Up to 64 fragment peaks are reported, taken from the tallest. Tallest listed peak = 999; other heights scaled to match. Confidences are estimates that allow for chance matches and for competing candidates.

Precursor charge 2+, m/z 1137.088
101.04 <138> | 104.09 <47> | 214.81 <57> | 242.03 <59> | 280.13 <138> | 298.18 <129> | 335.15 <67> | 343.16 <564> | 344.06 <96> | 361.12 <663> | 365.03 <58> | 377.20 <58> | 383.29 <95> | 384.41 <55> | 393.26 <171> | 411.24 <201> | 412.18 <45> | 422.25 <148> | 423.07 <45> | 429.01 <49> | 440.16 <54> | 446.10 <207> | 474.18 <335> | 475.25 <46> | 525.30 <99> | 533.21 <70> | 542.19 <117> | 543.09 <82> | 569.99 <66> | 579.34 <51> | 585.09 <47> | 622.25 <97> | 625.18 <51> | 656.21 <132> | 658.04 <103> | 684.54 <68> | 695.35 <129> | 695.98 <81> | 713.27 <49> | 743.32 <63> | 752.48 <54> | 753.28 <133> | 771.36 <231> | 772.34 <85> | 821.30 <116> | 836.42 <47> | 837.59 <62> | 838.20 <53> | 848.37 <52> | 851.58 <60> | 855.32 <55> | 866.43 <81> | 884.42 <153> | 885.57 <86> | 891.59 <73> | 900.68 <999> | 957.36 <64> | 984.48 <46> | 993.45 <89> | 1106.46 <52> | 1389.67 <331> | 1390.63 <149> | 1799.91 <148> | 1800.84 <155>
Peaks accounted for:
- y(17)^2+, 900.68
- b(3), 361.12
- b(3)-H2O, 343.16
- b(4), 474.18
- y(13), 1389.67
- b(7), 771.36
- a(4), 446.10
- y(17) 13C, 1800.84
- b(8), 884.42
- y(13) 13C, 1390.63
- y(3), 422.25
- y(17), 1799.91
- b(7)-H2O, 753.28
- a(6), 656.21
- y(13)^2+, 695.35
- y(7), 821.30
- y(5), 622.25
- y(9), 993.45
- b(8) 13C, 885.57
- b(7) 13C, 772.34
- b(8)-H2O, 866.43
- y(17)-H2O^2+, 891.59
- y(2), 335.15
- y(10), 1106.46
- b(4) 13C, 475.25
- y(3) 13C, 423.07
ID: MTQIPLSLPVSLGDQASISC(+57.02)R (confident, 98%)
Formula: C96H165N27O32S2
Bond coverage: 10 of 20
Source protein: Light chain kappa (Igk, A0A125T906)
Location: 23-43
Protein's organism: Mus musculus
Observed mass: 2272.161 Da
Peptide ends: one end was not made by the enzyme
Order not shown by the fragments: M1-Q3, P5-S7, P9-S11, G13-D14, Q15-A16, S17-I18, C20-R21

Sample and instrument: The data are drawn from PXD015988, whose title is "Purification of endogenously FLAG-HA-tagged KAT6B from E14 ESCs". The specimen is from Mus musculus. Peptides were generated by digestion with trypsin. Spectra from Orbitrap Fusion Lumos, fragmentation method HCD. Fragments were measured at unit resolution, so match them within 0.5 m/z.